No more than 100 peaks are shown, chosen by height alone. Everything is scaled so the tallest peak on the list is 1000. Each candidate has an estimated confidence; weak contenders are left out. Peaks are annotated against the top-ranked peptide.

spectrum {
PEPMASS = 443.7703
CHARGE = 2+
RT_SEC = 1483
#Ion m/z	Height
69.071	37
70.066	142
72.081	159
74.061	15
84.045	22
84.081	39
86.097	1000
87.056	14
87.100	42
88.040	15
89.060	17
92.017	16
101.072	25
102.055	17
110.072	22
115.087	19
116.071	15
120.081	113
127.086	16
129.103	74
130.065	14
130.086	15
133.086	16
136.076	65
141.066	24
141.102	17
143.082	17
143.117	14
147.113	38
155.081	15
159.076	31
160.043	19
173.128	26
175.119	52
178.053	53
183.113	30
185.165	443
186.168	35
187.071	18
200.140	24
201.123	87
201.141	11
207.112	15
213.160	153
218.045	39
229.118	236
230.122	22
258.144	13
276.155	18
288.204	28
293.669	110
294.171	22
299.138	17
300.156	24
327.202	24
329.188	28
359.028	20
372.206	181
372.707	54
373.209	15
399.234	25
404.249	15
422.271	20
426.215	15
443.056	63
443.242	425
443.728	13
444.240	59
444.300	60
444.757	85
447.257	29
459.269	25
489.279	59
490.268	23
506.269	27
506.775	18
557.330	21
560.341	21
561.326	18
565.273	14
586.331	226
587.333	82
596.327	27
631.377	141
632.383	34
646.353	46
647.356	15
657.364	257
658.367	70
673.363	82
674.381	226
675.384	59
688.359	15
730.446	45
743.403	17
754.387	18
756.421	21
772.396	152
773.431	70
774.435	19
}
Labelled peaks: 147.113 [y1 +K], 276.155 [y2 +E], 447.257 [y3 +K[+43.0058]], 560.341 [y4 +L], 674.381 [y5 +N], 213.160 [b2 +IV], 327.202 [b3 +N], 129.103 [y1-H2O], 130.086 [y1-NH3], 258.144 [y2-H2O], 756.421 [y6-NH3], 185.165 [a2], 399.234 [int. NLK[+43.0058]], 72.081 [immonium V], 84.045 [immonium E-H2O], 84.081 [immonium K-NH3], 86.097 [immonium L/I], 87.056 [immonium N], 102.055 [immonium E], 87.100 [immonium L/I isotope], 186.168 [a2 isotope], 675.384 [y5 isotope]
Candidates:
  IVNLK[+43.0058]EK (fair)
Precursor neutral mass: 885.526 Da

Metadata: The sample was prepared from Homo sapiens. Proteins reduced with DTT, alkylated with iodoacetamide, trypsin digested in solution or in gel; C18 desalting; reverse-phase nanoLC on a Reprosil capillary; Q Exactive Plus or HF, positive mode, top 10 or top 18 HCD; MaxQuant or Andromeda search with lysine oxidation as a variable modification. Proteolytic enzyme: trypsin. Fragmentation | HCD.